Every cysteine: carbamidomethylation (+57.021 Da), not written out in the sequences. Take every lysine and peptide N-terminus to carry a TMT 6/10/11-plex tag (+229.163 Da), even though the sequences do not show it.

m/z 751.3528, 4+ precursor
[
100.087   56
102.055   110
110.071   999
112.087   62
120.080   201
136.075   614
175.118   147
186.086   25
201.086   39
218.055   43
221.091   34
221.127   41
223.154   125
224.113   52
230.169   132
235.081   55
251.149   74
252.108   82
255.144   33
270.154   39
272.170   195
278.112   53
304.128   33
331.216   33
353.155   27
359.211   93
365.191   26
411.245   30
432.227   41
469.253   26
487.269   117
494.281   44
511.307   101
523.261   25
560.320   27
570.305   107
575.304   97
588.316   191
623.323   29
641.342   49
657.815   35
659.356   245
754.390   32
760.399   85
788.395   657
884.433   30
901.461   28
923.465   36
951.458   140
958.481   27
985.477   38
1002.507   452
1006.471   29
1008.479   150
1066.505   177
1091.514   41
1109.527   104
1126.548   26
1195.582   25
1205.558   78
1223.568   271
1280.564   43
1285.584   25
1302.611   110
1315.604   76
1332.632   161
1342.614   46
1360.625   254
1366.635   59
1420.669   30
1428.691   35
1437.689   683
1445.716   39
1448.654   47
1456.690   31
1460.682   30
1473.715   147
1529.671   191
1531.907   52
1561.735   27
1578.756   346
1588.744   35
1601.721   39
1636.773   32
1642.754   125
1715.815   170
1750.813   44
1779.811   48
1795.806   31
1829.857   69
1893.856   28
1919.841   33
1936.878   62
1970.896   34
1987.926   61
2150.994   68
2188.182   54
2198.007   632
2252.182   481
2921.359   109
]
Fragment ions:
102.055	immonium E
110.071	immonium H
112.087	immonium R-17
120.080	immonium F
136.075	immonium Y
175.118	y1
186.086	int. NA
201.086	int. AE
221.091	int. YG
223.154	int. HI-28
224.113	int. NH-28
230.169	intact tag
251.149	int. HI
252.108	int. NH
255.144	y2-17
272.170	y2
278.112	int. YN
331.216	a1
353.155	int. TNH
359.211	b1
365.191	int. NHI
411.245	y3-17
469.253	b2-18
487.269	b2
511.307	y4-64
560.320	a3
570.305	b3-18
575.304	y4
588.316	b3
641.342	b4-18
659.356	b4
754.390	y6-64
760.399	a5
788.395	b5
901.461	y7-64
923.465	a6
951.458	b6
1002.507	y8-64
1008.479	b7
1066.505	y8
1091.514	b8-18
1109.527	b8
1205.558	b9-18
1223.568	b9
1302.611	y11-64
1332.632	a10
1342.614	b10-18
1360.625	b10
1445.716	a11
1456.690	b11-17
1473.715	b11
1529.671	y12
1578.756	y13-64
1636.773	b12
1642.754	y13
1715.815	y14-64
1750.813	b13
1779.811	y14
1829.857	y15-64
1893.856	y15
1919.841	b15-17
1936.878	b15
1987.926	y17-64
2150.994	y18-64
First choice: EQTAEYGTNHIYNADTFNEM(ox)RPR (confidence 99%)
Molecular formula: C125[13C]4H193N36[15N]O44S
Theoretical neutral mass: 3001.3827 Da
Mass error: -0.2 ppm
Share of listed intensity explained: 73%
Bonds covered: 17 of 22
Protein: Alpha-N-acetylglucosaminidase (NEMVEDRAFT_v1g89359, A7RQ06)
Location: 236-258
Precursor neutral mass: 3001.382 Da

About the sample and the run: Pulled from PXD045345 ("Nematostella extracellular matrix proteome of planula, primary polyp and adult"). Taxonomy: Nematostella vectensis. Sample details: material: decellularized mesoglea (extracellular matrix). Digestion of the proteins employed trypsin. These spectra were measured on Q Exactive.